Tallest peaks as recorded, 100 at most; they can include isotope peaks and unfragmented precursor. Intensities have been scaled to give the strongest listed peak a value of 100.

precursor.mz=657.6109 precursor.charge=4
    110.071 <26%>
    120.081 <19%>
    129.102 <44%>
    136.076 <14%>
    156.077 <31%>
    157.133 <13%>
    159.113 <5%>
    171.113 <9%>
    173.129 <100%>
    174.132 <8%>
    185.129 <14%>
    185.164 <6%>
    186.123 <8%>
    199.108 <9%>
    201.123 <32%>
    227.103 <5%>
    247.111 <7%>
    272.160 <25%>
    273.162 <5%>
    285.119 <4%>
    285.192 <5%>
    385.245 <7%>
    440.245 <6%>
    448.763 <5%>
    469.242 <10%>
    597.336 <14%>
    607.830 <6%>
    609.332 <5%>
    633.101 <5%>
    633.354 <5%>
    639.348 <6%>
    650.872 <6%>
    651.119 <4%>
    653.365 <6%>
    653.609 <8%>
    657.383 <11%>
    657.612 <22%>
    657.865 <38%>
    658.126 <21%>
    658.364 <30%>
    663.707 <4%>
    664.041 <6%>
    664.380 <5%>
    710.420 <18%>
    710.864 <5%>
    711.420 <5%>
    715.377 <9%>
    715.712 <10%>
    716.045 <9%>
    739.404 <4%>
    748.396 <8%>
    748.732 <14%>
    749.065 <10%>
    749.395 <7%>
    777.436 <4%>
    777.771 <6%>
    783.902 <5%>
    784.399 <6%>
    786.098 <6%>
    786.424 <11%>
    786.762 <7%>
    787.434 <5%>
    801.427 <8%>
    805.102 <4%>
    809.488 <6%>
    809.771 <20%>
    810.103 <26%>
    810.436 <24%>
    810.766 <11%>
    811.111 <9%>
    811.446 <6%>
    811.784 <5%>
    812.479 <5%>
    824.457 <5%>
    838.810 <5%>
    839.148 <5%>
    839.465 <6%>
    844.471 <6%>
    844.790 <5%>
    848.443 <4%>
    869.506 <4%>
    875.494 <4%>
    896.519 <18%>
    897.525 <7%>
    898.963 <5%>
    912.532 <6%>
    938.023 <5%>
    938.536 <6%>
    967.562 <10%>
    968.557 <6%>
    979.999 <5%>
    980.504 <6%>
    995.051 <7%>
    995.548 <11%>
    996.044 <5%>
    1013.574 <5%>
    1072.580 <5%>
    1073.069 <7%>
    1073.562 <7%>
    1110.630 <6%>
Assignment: SIALVGKYTKFSDSYASVIKALEH, probability 90%
PTMs: none; Chemical formula: C121H191N29O36; Calculated monoisotopic mass: 2626.4007 Da; Bond coverage: 15 of 23; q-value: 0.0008; Protein match: CTP synthase 1 (CTPS1, P17812); Position in protein: 300-323; Neutral mass: 2626.414 Da; Order not shown by the fragments: S1-I2, G6-K7, Y8-K10, F11-D13, S14-Y15, A21-L22
Explained peaks:
a2: 173.129
prec⁴⁺ iso1: 657.865
b2: 201.123
y1: 156.077
y22³⁺ iso1: 810.103
H immonium: 110.071
b3: 272.160
y22³⁺ iso2: 810.436
prec⁴⁺: 657.612
y22³⁺: 809.771
F immonium: 120.081
y6: 710.420
y8: 896.519
Y immonium: 136.076
y5: 597.336
int(IA): 185.129
y20³⁺ iso1: 748.732
int(IA-CO): 157.133
y22³⁺ iso3: 810.766
y19³⁺ iso1: 715.712
y9: 967.562
y4: 469.242
y20³⁺ iso2: 749.065
y19³⁺: 715.377
y19³⁺ iso2: 716.045
int(GK): 186.123
a2 iso1: 174.132
y20³⁺: 748.396
y8 iso1: 897.525
b4: 385.245
y20³⁺ iso3: 749.395
y7: 809.488
y17²⁺ iso1: 980.504
y14²⁺ iso1: 784.399
y9 iso1: 968.557
y21³⁺: 786.098
y6 iso1: 711.420
y17²⁺: 979.999
y14²⁺: 783.902
b3 iso1: 273.162
y8²⁺: 448.763
int(VGK): 285.192
y11²⁺: 609.332
y2: 285.119

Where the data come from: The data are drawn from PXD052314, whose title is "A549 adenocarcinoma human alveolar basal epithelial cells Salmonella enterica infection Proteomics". Species listed for the study: Escherichia coli and Homo sapiens. The workflow contained no protease digestion step. Mass spectrometer Orbitrap Exploris 480, fragmentation HCD.